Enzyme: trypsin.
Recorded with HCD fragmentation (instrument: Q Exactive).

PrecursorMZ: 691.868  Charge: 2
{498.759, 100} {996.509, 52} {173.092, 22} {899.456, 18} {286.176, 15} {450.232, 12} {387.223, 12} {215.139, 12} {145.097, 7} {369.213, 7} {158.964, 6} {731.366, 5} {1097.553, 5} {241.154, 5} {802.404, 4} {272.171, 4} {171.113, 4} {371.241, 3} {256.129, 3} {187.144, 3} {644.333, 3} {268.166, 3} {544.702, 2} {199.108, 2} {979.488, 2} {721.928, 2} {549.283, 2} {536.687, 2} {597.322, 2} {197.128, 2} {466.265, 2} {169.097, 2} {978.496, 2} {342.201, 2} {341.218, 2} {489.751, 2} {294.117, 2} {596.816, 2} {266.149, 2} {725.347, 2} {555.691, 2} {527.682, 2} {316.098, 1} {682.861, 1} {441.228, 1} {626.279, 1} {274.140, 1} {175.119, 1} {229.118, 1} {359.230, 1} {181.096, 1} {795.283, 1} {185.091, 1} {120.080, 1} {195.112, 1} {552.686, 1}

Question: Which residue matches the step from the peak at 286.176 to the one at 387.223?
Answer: The gap is 101.047, which matches threonine (T), residue mass 101.048.

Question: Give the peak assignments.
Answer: 175.12 (y1); 272.17 (y2); 371.24 (y3); 644.33 (y6); 731.37 (y7); 802.40 (y8); 899.46 (y9); 450.23 (y9^2); 996.51 (y10); 498.76 (y10^2); 1097.55 (y11); 549.28 (y11^2); 173.09 (b2); 286.18 (b3); 387.22 (b4); 441.23 (y9-H2O^2); 978.50 (y10-H2O); 979.49 (y10-NH3); 489.75 (y10-H2O^2); 596.82 (y12-H2O^2); 268.17 (b3-H2O); 369.21 (b4-H2O); 466.27 (b5-H2O); 145.10 (a2); 359.23 (a4); 682.86 (parent-H2O^2); 169.10 (internal-PA); 171.11 (internal-TP-CO); 181.10 (internal-TP-H2O); 187.14 (internal-LT-CO); 195.11 (internal-PP); 197.13 (internal-VP); 199.11 (internal-TP); 215.14 (internal-LT); 229.12 (internal-EV); 256.13 (internal-PAS); 266.15 (internal-PPA); 597.32 (y12-H2O^2 iso1)

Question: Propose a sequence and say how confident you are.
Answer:
#1 TALTPPASGSEVPR (99%)

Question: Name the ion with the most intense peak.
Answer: The annotation at m/z 498.759 is y10^2, which stands for the last 10 residues (PPASGSEVPR), charge 2+.

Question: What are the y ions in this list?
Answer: y1, y2, y3, y6, y7, y8, y9, y10 and y11.